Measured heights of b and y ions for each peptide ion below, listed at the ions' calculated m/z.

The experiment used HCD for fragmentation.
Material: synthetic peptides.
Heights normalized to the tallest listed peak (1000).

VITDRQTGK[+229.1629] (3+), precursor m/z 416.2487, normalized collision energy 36
<peaks>
213.1598,70 [b2]
376.2757,270 [y1]
409.7559,290 [y5(2+)]
433.2972,300 [y2]
467.2694,120 [y6(2+)]
517.7932,1000 [y7(2+)]
534.3448,290 [y3]
574.3353,340 [y8(2+)]
662.4034,100 [y4]
</peaks>

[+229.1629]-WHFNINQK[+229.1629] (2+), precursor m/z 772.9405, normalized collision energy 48
<peaks>
376.2757,370 [y1]
416.2495,1000 [b1]
504.3343,170 [y2]
553.3084,530 [b2]
618.3773,230 [y3]
700.3768,120 [b3]
731.4613,70 [y4]
814.4198,170 [b4]
845.5042,60 [y5]
992.5726,40 [y6]
</peaks>

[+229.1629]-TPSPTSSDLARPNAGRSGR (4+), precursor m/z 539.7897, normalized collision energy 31
<peaks>
331.2179,400 [b1]
385.5549,1000 [y11(3+)]
481.9185,200 [y14(3+)]
515.3027,1000 [b3]
547.9520,600 [y16(3+)]
577.8287,200 [y11(2+)]
609.3137,800 [y18(3+)]
635.3422,200 [y12(2+)]
678.8582,400 [y13(2+)]
713.4031,200 [b5]
722.3742,600 [y14(2+)]
772.8980,400 [y15(2+)]
821.4244,400 [y16(2+)]
1002.4941,400 [b8]
</peaks>

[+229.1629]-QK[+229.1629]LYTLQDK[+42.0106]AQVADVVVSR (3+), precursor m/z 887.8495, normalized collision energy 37
<peaks>
175.1190,290 [y1]
262.1510,160 [y2]
358.2470,230 [b2(2+)]
361.2194,150 [y3]
414.7890,400 [b3(2+)]
460.2878,180 [y4]
496.3207,530 [b4(2+)]
546.8445,810 [b5(2+)]
559.3562,1000 [y5]
603.3865,340 [b6(2+)]
667.4158,320 [b7(2+)]
674.3832,230 [y6]
715.4867,170 [b2]
724.9293,960 [b8(2+)]
745.4203,580 [y7]
809.9821,440 [b9(2+)]
828.5707,200 [b3]
844.4887,440 [y8]
845.5006,500 [b10(2+)]
909.5299,210 [b11(2+)]
959.0641,70 [b12(2+)]
972.5472,300 [y9]
991.6341,140 [b4]
1043.5844,520 [y10]
1052.0962,70 [b14(2+)]
1092.6818,190 [b5]
1205.7659,100 [b6]
1213.6899,260 [y11]
1328.7168,160 [y12]
1333.8243,50 [b7]
1448.8513,110 [b8]
1456.7754,90 [y13]
</peaks>